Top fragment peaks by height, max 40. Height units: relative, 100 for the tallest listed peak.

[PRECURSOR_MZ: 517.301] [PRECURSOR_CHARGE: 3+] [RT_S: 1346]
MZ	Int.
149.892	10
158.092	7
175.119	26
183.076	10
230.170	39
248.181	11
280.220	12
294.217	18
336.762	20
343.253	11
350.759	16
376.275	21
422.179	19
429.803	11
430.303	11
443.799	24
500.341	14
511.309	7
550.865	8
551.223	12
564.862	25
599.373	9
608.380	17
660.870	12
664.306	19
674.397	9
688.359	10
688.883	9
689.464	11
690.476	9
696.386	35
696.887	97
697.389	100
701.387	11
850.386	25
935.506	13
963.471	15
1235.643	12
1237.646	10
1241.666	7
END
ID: (+229.16)-K(+229.16)IWLESC(+57.02)R, probability 99%
PTMs: a TMT 6/10/11-plex tag on the N-terminus, a TMT 6/10/11-plex tag on K1 and carbamidomethylation on C7 | Calculated monoisotopic mass: 1548.8852 Da | Intensity explained: 38% | Cleavages seen: 7 of 7 | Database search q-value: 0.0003 | Observed mass: 1548.881 Da | Order taken from the database: none
Marked peaks:
m/z 158.092: y1-NH3
m/z 175.119: y1
m/z 230.170: tag ion
m/z 294.217: b1 2+
m/z 350.759: b2 2+
m/z 422.179: y3
m/z 443.799: b3 2+
m/z 500.341: b4 2+
m/z 551.223: y4
m/z 564.862: b5 2+
m/z 599.373: b6-H2O 2+
m/z 608.380: b6 2+
m/z 664.306: y5
m/z 850.386: y6
m/z 963.471: y7

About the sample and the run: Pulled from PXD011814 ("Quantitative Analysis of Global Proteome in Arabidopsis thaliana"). The sample originates from Arabidopsis thaliana. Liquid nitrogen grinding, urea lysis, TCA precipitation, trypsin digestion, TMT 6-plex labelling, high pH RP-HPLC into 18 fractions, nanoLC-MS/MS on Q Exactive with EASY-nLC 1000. The sample: material: seedling. The sample was digested using trypsin. Data were collected with HCD fragmentation on Q Exactive.